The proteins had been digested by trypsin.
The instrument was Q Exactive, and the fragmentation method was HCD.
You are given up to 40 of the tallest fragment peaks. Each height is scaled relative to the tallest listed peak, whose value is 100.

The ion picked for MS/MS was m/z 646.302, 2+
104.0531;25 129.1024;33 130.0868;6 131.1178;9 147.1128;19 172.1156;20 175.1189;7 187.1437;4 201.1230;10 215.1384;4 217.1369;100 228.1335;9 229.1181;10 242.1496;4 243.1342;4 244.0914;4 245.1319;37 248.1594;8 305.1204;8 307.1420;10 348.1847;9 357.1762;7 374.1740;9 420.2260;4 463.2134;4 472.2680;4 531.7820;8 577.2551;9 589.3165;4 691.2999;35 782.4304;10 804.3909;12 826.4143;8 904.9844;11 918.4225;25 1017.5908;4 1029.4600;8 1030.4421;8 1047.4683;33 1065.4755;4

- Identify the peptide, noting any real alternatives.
  #1 MLENINNDSNK (prob. 99%)

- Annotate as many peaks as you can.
  a2 (217.1369) | b2 (245.1319) | y6 (691.2999) | y1-H2O (129.1024) | y9 (1047.4683) | imm M (104.0531) | y8 (918.4225) | y1 (147.1128) | y7 (804.3909) | y5 (577.2551) | internal NI (228.1335) | y3 (348.1847) | b3 (374.1740) | y9-NH3 (1030.4421) | y9-H2O (1029.4600) | internal LEN (357.1762) | y1-NH3 (130.0868) | y4 (463.2134) | internal LE (243.1342) | internal LE-CO (215.1384) | internal EN (244.0914)

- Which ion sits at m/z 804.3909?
  The peak at m/z 804.3909 belongs to y7, i.e. the last 7 residues (INNDSNK), charge 1+.

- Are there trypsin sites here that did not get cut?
  Missed cleavages: none.

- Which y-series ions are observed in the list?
  y1, y3, y4, y5, y6, y7, y8 and y9.

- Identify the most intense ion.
  m/z 217.1369, ion a2, the first 2 residues (ML), charge 1+, minus CO.